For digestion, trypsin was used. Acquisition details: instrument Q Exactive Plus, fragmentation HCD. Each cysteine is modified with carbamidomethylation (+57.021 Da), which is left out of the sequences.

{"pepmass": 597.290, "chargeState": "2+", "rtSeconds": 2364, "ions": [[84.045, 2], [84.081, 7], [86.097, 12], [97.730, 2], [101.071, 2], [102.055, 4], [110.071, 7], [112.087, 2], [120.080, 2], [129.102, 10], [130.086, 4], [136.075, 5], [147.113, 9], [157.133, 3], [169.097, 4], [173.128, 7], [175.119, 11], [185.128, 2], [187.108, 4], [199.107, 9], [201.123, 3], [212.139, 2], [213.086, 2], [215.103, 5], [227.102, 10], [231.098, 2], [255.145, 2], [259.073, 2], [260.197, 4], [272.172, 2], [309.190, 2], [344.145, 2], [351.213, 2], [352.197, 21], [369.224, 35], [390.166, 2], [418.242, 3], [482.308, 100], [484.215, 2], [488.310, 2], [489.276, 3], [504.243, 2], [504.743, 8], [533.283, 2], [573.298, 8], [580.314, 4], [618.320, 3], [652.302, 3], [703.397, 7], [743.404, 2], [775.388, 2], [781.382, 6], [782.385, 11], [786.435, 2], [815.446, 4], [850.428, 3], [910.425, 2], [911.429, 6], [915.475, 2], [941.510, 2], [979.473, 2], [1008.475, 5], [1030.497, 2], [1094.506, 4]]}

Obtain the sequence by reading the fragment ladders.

Charge 2+ and m/z 597.290 put the neutral mass of the precursor at 1192.565 Da.

Series: y; read from: C-terminus; start: water plus a proton (19.018):
y1 147.113: +128.095 = K
y2 260.197: +113.084 = L/I
y4 488.310: +228.113 = a gap (could be D + L/I, or E + V, or M + P, in either order)
y6 703.397: +215.087 = a gap (could be N + T, or Q + S, in either order)
y7 850.428: +147.031 = M(+15.99)
y8 979.473: +129.045 = E
y9 1094.506: +115.033 = D
Delta (MH+ - last y): 99.07 = V

b series (read from the N-terminus; start 1.007, a proton):
b2 215.103: +214.096 = a gap (could be D + V, in either order)
b3 344.145: +129.042 = E

That gives VDEM(+15.99)<gap 215.087><gap 228.113>LK; these steps do not settle the rest. Read L as L or I.

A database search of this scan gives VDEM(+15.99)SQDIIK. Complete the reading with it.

215.087 Da is SQ, whose residues add up to 215.091.
228.113 Da is DI, whose residues add up to 228.111.
Total: 1192.565 Da calculated, 1192.565 Da from the precursor.

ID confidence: almost certain, 99%
Annotated peaks: E-H2O immonium at 84.045, K-NH3 immonium at 84.081, L/I immonium at 86.097, Q immonium at 101.071, E immonium at 102.055, y1-H2O at 129.102, y1-NH3 at 130.086, y1 at 147.113, a2 at 187.108, b2 at 215.103, y2 at 260.197, b3 at 344.145, y6²⁺ at 352.197, y4 at 488.310, y6 at 703.397, y7-CH4SO at 786.435, y7 at 850.428, y8-CH4SO at 915.475, y8 at 979.473, y9 at 1094.506
Probably mixed in: LAPEYEAAATR/2 at m/z 596.30, with y1 at 175.119, b2 at 185.128, y4 at 418.242, y5 at 489.276, y6 at 618.320, y7 at 781.382, y8 at 910.425